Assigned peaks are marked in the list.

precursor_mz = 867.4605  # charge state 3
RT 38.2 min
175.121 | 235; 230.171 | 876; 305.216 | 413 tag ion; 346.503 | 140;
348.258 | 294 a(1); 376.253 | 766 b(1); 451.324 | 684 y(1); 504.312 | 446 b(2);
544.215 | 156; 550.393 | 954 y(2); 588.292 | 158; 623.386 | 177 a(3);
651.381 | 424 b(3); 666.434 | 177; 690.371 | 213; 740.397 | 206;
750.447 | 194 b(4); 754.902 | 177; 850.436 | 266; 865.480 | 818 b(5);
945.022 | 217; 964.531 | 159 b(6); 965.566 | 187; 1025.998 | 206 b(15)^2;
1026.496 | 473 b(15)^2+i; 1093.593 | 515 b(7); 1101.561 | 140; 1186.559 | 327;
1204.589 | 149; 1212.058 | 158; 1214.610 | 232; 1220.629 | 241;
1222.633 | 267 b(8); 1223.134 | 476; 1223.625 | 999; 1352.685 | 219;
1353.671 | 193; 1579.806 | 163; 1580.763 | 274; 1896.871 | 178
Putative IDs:
1. [+304.2071]-AQFVDVEEREPEAMDVK[+304.2071] [99%]
Mods: a TMTpro tag on the N-terminus and a TMTpro tag on K17; Calculated monoisotopic mass: 2599.3449 Da; Explained intensity: 50%; Bonds covered: 10 of 16; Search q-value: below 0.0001; Residues the ladder does not order: R9-D15

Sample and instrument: The specimen is from Mus musculus. The sample: material: medial prefrontal cortex. The peptides come from proteins digested with trypsin. Acquisition instrument: Orbitrap Fusion Lumos.